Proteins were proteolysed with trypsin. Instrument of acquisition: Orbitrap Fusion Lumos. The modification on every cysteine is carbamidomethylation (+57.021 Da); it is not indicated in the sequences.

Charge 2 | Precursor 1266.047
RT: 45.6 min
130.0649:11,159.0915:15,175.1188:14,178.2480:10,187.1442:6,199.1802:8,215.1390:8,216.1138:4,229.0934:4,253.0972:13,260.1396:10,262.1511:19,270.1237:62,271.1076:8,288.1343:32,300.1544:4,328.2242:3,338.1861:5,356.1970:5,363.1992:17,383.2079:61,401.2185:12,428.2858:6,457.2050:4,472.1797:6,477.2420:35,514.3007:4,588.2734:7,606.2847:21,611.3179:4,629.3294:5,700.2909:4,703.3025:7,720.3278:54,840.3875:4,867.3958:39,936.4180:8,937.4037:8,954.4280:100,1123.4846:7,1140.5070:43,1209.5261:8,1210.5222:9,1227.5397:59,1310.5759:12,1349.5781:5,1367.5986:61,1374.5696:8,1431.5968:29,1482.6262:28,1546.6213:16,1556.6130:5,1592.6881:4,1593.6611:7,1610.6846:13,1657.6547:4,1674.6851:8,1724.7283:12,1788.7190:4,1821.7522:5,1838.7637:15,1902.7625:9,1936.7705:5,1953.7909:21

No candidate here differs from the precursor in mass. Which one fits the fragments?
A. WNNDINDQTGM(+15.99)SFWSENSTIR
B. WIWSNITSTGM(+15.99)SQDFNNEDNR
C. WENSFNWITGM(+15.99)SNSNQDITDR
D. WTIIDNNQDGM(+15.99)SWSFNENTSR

Answer: D

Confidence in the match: 99%
Interpreted peaks: {"954.4280": "y8", "270.1237": "b2-H2O", "383.2079": "b3-H2O", "1367.5986": "y12-CH4SO", "1227.5397": "y10", "720.3278": "y6", "1140.5070": "y9", "867.3958": "y7", "477.2420": "y4", "288.1343": "b2", "1431.5968": "y12", "1482.6262": "y13-CH4SO", "1953.7909": "y17-CH4SO", "606.2847": "y5", "262.1511": "y2", "363.1992": "y3", "1546.6213": "y13", "1838.7637": "y16-CH4SO", "159.0915": "immonium W", "175.1188": "y1", "1610.6846": "y14-CH4SO", "1724.7283": "y15-CH4SO", "1310.5759": "y11-CH4SO", "401.2185": "b3", "260.1396": "a2", "1210.5222": "y10-NH3", "1902.7625": "y16", "937.4037": "y8-NH3", "1209.5261": "y10-H2O", "1374.5696": "y11", "1674.6851": "y14", "936.4180": "y8-H2O", "215.1390": "internal TI", "588.2734": "y5-H2O", "1123.4846": "y9-NH3", "703.3025": "y6-NH3", "472.1797": "internal DNNQ", "187.1442": "internal TI-CO", "629.3294": "b5", "1657.6547": "y14-NH3", "840.3875": "b7-NH3", "229.0934": "internal NN", "1788.7190": "y15", "457.2050": "internal IDNN", "514.3007": "b4", "611.3179": "b5-H2O", "328.2242": "internal TII"}